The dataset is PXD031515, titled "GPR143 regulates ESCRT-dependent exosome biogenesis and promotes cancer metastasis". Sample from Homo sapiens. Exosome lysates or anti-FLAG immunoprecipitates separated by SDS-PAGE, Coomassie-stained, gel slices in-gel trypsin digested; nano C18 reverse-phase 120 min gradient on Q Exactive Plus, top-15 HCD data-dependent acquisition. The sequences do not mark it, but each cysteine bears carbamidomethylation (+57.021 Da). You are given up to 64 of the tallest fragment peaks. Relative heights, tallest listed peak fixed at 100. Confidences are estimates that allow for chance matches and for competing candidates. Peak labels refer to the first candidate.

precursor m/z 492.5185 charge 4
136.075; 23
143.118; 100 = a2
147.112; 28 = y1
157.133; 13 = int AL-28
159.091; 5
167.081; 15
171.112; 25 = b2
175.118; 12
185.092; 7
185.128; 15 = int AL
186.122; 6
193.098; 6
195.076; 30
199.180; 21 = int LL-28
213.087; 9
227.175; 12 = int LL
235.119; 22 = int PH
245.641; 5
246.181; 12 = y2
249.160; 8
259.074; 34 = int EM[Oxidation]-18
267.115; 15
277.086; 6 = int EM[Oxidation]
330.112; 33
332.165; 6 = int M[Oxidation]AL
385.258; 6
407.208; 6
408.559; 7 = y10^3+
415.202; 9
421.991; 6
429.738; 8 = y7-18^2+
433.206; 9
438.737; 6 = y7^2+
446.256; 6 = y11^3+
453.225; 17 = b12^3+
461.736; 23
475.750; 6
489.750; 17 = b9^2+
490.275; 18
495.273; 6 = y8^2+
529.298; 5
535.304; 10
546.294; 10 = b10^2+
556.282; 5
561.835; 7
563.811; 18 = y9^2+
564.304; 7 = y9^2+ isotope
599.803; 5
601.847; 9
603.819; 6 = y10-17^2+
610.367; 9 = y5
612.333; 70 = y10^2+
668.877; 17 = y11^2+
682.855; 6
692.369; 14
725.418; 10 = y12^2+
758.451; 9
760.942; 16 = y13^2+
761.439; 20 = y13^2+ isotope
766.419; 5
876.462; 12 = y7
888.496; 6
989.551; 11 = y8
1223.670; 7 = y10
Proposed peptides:
#1 GLEM[Oxidation]ALLPHLHEHNLVK	0.99
PTMs: oxidation on M4 | Elemental formula: C88H143N25O24S | Theoretical neutral mass: 1966.0459 Da | From protein: Conserved oligomeric Golgi complex subunit 7 (COG7, P83436) | Location: 327-343